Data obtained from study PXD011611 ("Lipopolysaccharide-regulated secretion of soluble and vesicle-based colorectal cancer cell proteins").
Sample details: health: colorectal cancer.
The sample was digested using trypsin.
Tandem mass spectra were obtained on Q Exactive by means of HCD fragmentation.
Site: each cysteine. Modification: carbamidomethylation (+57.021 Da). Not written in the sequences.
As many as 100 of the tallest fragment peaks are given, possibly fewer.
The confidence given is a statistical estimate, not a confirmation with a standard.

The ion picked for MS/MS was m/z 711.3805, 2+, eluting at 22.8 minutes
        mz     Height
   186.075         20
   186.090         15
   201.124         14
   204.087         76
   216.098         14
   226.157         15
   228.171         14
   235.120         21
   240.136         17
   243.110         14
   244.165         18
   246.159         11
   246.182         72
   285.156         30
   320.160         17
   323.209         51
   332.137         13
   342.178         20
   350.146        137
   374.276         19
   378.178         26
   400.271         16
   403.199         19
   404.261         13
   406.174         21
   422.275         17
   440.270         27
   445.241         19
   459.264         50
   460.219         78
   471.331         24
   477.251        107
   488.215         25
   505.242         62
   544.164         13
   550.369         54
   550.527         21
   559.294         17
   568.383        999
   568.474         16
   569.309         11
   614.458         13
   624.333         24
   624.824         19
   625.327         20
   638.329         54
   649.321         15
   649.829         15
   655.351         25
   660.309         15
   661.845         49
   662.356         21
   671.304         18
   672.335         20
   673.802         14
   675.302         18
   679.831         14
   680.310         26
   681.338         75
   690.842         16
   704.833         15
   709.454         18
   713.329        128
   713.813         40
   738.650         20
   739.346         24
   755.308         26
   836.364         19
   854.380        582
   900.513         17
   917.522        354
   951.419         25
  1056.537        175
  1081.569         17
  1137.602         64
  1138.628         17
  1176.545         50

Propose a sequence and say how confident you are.
VGQGYPHDPPKVK
How sure: firm

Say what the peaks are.
y5	568.383
b8	854.380
y8	917.522
internal PHD	350.146
y2	246.182
y10	1137.602
b5	505.242
b12++	638.329
internal PPK	323.209
y8++	459.264
y12++	661.845
b3	285.156
b5-NH3	488.215
y4	471.331
y11-H2O++	624.333
b7	739.346
internal PH	235.120
internal GQGY	406.174
y11-NH3++ isotope	625.327
b4	342.178
y11-NH3++	624.824
b8-H2O	836.364
y3	374.276
internal PPKV	422.275
internal PK	226.157
internal GQ	186.090
y2-H2O	228.171
internal GQG	243.110
y10++	569.309

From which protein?
NEDD8-conjugating enzyme Ubc12 (UBE2M, P61081), residues 82 to 94.

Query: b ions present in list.
b3, b4, b5, b7, b8 and b12.